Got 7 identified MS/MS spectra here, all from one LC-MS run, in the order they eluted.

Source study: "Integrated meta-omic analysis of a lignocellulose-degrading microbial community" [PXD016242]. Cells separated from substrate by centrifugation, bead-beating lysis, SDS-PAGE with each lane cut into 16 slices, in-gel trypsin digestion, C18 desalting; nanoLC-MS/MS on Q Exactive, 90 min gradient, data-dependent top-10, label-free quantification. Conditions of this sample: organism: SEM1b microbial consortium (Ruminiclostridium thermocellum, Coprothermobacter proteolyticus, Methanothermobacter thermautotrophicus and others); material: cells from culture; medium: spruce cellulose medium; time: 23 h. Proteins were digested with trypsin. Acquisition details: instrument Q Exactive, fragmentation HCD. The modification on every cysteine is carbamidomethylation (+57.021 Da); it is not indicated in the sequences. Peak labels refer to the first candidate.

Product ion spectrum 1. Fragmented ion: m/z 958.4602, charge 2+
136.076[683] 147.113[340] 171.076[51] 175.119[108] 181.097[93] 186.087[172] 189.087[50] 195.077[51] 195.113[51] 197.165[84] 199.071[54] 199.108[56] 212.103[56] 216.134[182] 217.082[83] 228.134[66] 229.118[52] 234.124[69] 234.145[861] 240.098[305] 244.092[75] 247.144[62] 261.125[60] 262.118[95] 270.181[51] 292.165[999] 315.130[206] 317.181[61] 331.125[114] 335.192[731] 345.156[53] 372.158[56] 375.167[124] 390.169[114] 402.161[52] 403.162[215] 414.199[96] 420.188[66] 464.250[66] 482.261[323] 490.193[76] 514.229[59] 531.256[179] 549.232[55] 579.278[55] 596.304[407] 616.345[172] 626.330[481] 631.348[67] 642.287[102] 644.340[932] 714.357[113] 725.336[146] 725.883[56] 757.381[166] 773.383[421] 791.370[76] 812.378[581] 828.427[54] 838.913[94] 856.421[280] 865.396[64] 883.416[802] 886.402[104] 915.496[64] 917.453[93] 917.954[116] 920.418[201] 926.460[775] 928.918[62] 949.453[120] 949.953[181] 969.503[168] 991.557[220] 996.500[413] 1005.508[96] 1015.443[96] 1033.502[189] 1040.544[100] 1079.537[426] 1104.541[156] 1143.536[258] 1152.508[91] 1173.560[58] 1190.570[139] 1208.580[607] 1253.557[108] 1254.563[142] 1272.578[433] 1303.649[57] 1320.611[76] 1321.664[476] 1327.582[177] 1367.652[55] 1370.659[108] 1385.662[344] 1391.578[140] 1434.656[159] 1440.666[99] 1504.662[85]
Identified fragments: 147.113 -> y1, 234.145 -> y2, 335.192 -> y3, 482.261 -> y4, 596.304 -> y5, 812.378 -> y7, 883.416 -> y8, 996.500 -> y9, 1143.536 -> y10, 1272.578 -> y11, 1385.662 -> y12, 757.381 -> y13^2, 838.913 -> y14^2, 240.098 -> b2, 403.162 -> b3, 531.256 -> b4, 644.340 -> b5, 773.383 -> b6, 920.418 -> b7, 1033.502 -> b8, 1104.541 -> b9, 1320.611 -> b11, 1434.656 -> b12, 791.370 -> b13^2, 216.134 -> y2-18, 317.181 -> y3-18, 464.250 -> y4-18, 579.278 -> y5-17, 1079.537 -> y10-64, 1208.580 -> y11-64, 1254.563 -> y11-18, 1321.664 -> y12-64, 1367.652 -> y12-18, 514.229 -> b4-17, 626.330 -> b5-18, 856.421 -> b7-64, 969.503 -> b8-64, 1040.544 -> b9-64, 1173.560 -> b10-18, 1370.659 -> b12-64, 212.103 -> a2, 375.167 -> a3, 616.345 -> a5, 1005.508 -> a8, 926.460 -> parent-64^2, 949.453 -> parent-18^2, 949.953 -> parent-17^2, 171.076 -> internal TS-18, 189.087 -> internal TS, 199.071 -> internal SE-18, 217.082 -> internal SE, 234.124 -> internal NF-28, 244.092 -> internal EN, 261.125 -> internal M[+15.9949]I, 262.118 -> internal NF, 292.165 -> internal YK, 331.125 -> internal SEN, 372.158 -> internal LEM[+15.9949]-18, 390.169 -> internal LEM[+15.9949], 402.161 -> internal ASEN, 136.076 -> imm. Y
Best hit: [-17.0265]-QQYKLEM[+15.9949]IASENFTSK, probability 99%

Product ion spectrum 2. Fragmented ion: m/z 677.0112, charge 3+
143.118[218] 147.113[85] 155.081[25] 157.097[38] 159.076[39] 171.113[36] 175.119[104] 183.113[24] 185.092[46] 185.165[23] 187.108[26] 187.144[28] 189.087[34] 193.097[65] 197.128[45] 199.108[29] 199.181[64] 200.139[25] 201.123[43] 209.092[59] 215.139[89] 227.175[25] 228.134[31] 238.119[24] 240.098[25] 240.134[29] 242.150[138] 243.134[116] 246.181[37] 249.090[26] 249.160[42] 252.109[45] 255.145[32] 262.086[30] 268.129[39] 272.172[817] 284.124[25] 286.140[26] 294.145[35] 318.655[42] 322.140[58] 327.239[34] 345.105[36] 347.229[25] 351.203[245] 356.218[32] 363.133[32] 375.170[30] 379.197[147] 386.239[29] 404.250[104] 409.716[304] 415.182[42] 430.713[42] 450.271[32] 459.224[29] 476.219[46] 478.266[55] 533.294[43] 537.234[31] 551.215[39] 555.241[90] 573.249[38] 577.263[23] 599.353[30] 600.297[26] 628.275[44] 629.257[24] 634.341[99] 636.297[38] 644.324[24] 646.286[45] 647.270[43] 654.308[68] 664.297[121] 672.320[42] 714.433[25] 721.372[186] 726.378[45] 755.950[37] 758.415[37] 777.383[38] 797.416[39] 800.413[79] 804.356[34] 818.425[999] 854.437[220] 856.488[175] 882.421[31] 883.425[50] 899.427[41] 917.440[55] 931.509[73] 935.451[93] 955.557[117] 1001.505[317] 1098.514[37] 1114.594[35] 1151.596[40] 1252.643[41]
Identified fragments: 147.113 -> y1, 246.181 -> y2, 347.229 -> y3, 404.250 -> y4, 533.294 -> y5, 634.341 -> y6, 721.372 -> y7, 818.425 -> y8, 409.716 -> y8^2, 931.509 -> y9, 1151.596 -> y11, 1252.643 -> y12, 189.087 -> b2, 551.215 -> b5, 664.297 -> b6, 777.383 -> b7, 935.451 -> b9, 1098.514 -> b10, 386.239 -> y4-18, 800.413 -> y8-18, 600.297 -> b6-64, 646.286 -> b6-18, 647.270 -> b6-17, 917.440 -> b9-18, 268.129 -> internal PST-18, 286.140 -> internal PST, 322.140 -> internal TGY, 363.133 -> internal TM[+15.9949]N, 375.170 -> internal M[+15.9949]NI, 415.182 -> internal PSTE, 476.219 -> internal TM[+15.9949]NI, 573.249 -> internal PSTEGT
Best hit: STTM[+15.9949]NIITGYLPSTEGTVK, probability 99%

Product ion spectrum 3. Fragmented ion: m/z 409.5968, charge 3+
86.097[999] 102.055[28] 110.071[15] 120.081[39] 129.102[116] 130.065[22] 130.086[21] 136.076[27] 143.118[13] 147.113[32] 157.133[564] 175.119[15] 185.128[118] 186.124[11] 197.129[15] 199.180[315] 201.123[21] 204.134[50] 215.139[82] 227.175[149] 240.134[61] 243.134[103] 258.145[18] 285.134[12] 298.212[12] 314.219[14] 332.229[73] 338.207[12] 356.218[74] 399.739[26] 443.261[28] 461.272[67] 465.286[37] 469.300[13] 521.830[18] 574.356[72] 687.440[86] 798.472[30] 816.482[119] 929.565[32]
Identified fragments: 147.113 -> y1, 204.134 -> y2, 332.229 -> y3, 461.272 -> y4, 574.356 -> y5, 687.440 -> y6, 816.482 -> y7, 929.565 -> y8, 465.286 -> y8^2, 521.830 -> y9^2, 185.128 -> b2, 298.212 -> b3, 129.102 -> y1-18, 130.086 -> y1-17, 186.124 -> y2-18, 314.219 -> y3-18, 443.261 -> y4-18, 798.472 -> y7-18, 399.739 -> y7-18^2, 157.133 -> a2, 199.180 -> internal IL-28, 215.139 -> internal LE-28, 227.175 -> internal IL, 240.134 -> internal EK-18, 243.134 -> internal LE, 258.145 -> internal EK, 338.207 -> internal LLE-18, 356.218 -> internal LLE, 469.300 -> internal ILLE, 86.097 -> imm. L/I, 102.055 -> imm. E
Best hit: AILLELIEKGK, probability 99%

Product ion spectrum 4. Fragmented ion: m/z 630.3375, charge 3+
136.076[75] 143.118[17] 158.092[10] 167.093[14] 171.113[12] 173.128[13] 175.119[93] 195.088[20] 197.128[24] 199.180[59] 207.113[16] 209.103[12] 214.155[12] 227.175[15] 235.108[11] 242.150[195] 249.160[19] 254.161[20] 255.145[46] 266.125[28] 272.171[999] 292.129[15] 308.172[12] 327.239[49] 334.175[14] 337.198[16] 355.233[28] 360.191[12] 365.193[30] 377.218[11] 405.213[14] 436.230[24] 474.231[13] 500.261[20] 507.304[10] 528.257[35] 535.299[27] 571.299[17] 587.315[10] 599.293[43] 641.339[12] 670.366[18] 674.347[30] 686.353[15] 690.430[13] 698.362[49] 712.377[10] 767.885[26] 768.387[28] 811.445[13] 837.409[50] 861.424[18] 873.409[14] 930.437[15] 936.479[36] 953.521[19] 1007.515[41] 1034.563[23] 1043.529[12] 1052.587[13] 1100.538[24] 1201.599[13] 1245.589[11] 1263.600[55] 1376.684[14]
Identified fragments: 175.119 -> y1, 272.171 -> y2, 474.231 -> y4, 587.315 -> y5, 674.347 -> y6, 837.409 -> y7, 936.479 -> y8, 1007.515 -> y9, 1201.599 -> y11, 686.353 -> y13^2, 767.885 -> y14^2, 242.150 -> b3, 355.233 -> b4, 953.521 -> b10, 1052.587 -> b11, 158.092 -> y1-17, 254.161 -> y2-18, 255.145 -> y2-17, 214.155 -> a3, 327.239 -> a4, 143.118 -> internal GL-28, 167.093 -> internal GH-28, 171.113 -> internal GL, 195.088 -> internal GH, 199.180 -> internal LI-28, 209.103 -> internal HA, 227.175 -> internal LI, 266.125 -> internal GHA, 308.172 -> internal IGH, 334.175 -> internal IYG, 365.193 -> internal GIGH, 136.076 -> imm. Y, 768.387 -> y14^2 isotope
Best hit: AGLIYGIGHAVYSISDPR, probability 99%

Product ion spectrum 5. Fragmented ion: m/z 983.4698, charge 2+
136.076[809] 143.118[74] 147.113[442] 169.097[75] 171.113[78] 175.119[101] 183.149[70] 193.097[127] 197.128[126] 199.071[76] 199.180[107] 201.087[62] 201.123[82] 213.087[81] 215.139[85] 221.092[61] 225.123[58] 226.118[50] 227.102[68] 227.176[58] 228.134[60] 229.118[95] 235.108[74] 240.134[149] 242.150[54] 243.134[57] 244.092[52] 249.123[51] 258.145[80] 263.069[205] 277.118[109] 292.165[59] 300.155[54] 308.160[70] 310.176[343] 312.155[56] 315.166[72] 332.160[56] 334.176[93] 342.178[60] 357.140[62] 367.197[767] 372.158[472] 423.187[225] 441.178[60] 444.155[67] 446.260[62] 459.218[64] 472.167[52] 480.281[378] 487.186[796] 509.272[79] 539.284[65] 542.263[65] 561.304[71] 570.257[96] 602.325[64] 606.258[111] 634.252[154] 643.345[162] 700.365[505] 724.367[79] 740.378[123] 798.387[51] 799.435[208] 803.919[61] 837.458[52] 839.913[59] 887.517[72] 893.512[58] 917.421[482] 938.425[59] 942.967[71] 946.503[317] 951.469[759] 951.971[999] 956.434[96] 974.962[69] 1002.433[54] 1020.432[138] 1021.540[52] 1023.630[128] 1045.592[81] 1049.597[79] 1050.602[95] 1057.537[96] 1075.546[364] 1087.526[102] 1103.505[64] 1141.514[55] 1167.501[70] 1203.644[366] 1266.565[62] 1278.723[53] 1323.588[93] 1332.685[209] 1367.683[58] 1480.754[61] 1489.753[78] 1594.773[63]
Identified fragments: 147.113 -> y1, 310.176 -> y2, 367.197 -> y3, 480.281 -> y4, 643.345 -> y5, 700.365 -> y6, 799.435 -> y7, 946.503 -> y8, 1075.546 -> y9, 1203.644 -> y10, 602.325 -> y10^2, 1332.685 -> y11, 740.378 -> y12^2, 1594.773 -> y13, 225.123 -> b2, 372.158 -> b3, 487.186 -> b4, 634.252 -> b5, 1020.432 -> b8, 1167.501 -> b9, 1266.565 -> b10, 1323.588 -> b11, 292.165 -> y2-18, 1057.537 -> y9-18, 308.160 -> b3-64, 423.187 -> b4-64, 570.257 -> b5-64, 956.434 -> b8-64, 1103.505 -> b9-64, 197.128 -> a2, 606.258 -> a5, 951.469 -> parent-64^2, 974.962 -> parent-17^2, 143.118 -> internal LG-28, 171.113 -> internal LG, 193.097 -> internal GY-28, 221.092 -> internal GY, 240.134 -> internal EK-18, 249.123 -> internal FE-28, 258.145 -> internal EK, 263.069 -> internal M[+15.9949]D, 277.118 -> internal FE, 334.176 -> internal GYL, 136.076 -> imm. Y, 951.971 -> parent-64^2 isotope
Best hit: [-17.0265]-QIM[+15.9949]DFEKEFVGYLGYK, probability 99%

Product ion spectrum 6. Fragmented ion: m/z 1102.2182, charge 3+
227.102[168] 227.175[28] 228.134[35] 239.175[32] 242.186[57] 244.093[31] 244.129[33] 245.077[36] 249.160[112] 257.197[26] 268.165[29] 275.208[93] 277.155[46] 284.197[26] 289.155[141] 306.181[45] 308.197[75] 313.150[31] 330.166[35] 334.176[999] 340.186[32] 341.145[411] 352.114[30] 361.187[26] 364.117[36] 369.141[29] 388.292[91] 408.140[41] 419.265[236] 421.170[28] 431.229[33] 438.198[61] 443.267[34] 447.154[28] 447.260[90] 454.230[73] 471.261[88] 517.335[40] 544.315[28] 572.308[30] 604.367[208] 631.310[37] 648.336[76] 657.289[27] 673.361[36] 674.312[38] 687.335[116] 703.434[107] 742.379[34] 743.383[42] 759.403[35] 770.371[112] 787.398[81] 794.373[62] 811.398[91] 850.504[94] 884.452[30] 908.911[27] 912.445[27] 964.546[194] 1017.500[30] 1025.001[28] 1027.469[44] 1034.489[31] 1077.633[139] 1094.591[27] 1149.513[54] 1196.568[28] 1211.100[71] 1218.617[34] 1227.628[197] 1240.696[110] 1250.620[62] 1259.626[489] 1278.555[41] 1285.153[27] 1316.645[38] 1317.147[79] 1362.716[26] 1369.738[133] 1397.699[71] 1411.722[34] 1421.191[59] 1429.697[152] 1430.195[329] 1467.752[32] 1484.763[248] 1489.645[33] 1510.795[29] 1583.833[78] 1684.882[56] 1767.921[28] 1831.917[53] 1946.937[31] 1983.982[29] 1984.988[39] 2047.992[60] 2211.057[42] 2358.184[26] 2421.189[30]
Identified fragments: 275.208 -> y2, 388.292 -> y3, 517.335 -> y4, 604.367 -> y5, 703.434 -> y6, 850.504 -> y7, 964.546 -> y8, 1077.633 -> y9, 1240.696 -> y10, 1369.738 -> y11, 1484.763 -> y12, 1583.833 -> y13, 1684.882 -> y14, 1831.917 -> y15, 1946.937 -> y16, 2047.992 -> y17, 2211.057 -> y18, 2421.189 -> y20, 1211.100 -> y20^2, 1259.626 -> y21^2, 1316.645 -> y22^2, 1429.697 -> y24^2, 334.176 -> b3, 447.260 -> b4, 544.315 -> b5, 673.361 -> b6, 787.398 -> b7, 884.452 -> b8, 1094.591 -> b10, 257.197 -> y2-18, 1767.921 -> y15-64, 1983.982 -> y17-64, 1227.628 -> y21-64^2, 1250.620 -> y21-18^2, 1397.699 -> y24-64^2, 1421.191 -> y24-17^2, 770.371 -> b7-17, 306.181 -> a3, 419.265 -> a4, 759.403 -> a7, 227.102 -> internal PE, 228.134 -> internal LN, 242.186 -> internal LK, 244.093 -> internal EN, 245.077 -> internal DE, 249.160 -> internal YL-28, 277.155 -> internal YL, 308.197 -> internal PPL, 330.166 -> internal SEL, 340.186 -> internal LPE, 341.145 -> internal PEN, 361.187 -> internal NFV, 364.117 -> internal TDM[+15.9949], 408.140 -> internal DEY, 431.229 -> internal GYLP, 438.198 -> internal PENP, 454.230 -> internal LPEN, 471.261 -> internal PPLY, 572.308 -> internal PPLYT, 648.336 -> internal PENPPL, 687.335 -> internal PPLYTD, 1317.147 -> y22^2 isotope, 1430.195 -> y24^2 isotope, 1984.988 -> y17-64 isotope
Best hit: IGYLPENPPLYTDM[+15.9949]TVDEYLNFVSELKK, probability 99%

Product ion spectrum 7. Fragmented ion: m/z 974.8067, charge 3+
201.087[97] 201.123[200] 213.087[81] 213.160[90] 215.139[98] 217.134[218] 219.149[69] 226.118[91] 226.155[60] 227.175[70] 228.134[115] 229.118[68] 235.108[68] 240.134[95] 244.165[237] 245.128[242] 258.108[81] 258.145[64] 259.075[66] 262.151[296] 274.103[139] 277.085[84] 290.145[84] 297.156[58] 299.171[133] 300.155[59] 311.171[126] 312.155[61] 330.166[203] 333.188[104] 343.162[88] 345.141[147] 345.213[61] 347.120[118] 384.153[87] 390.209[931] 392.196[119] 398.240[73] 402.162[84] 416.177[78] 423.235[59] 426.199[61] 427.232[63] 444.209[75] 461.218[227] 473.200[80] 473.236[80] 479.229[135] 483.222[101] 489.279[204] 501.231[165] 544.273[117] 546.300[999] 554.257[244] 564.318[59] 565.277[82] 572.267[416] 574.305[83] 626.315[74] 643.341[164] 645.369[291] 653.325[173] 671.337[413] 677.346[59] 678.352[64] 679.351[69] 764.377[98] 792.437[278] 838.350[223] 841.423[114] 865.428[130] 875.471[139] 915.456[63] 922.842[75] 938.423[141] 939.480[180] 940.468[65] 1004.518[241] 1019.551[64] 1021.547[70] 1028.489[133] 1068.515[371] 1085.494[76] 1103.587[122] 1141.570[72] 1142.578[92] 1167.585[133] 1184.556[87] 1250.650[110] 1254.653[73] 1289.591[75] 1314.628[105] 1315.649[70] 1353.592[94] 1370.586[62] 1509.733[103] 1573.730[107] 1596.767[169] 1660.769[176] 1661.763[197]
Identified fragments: 262.151 -> y2, 333.188 -> y3, 390.209 -> y4, 489.279 -> y5, 546.300 -> y6, 645.369 -> y7, 792.437 -> y8, 939.480 -> y9, 1068.515 -> y10, 1167.585 -> y11, 1573.730 -> y15, 1660.769 -> y16, 258.145 -> b3, 444.209 -> b5, 572.267 -> b7, 671.337 -> b8, 915.456 -> b10, 875.471 -> y9-64, 1004.518 -> y10-64, 1103.587 -> y11-64, 1250.650 -> y12-64, 1509.733 -> y15-64, 1596.767 -> y16-64, 240.134 -> b3-18, 297.156 -> b4-18, 426.199 -> b5-18, 554.257 -> b7-18, 653.325 -> b8-18, 544.273 -> a7, 643.341 -> a8, 201.087 -> internal EA, 201.123 -> internal SI, 217.134 -> internal PF-28, 228.134 -> internal AGV, 229.118 -> internal VE, 235.108 -> internal FS, 245.128 -> internal PF, 258.108 -> internal GEA, 259.075 -> internal EM[+15.9949]-18, 274.103 -> internal SGE, 277.085 -> internal EM[+15.9949], 345.141 -> internal SGEA, 347.120 -> internal SGSD, 392.196 -> internal PFF, 479.229 -> internal PFFS, 1661.763 -> y16 isotope
Best hit: AVSGEAGVPFFSISGSDFVEM[+15.9949]FVGVGASR, probability 95%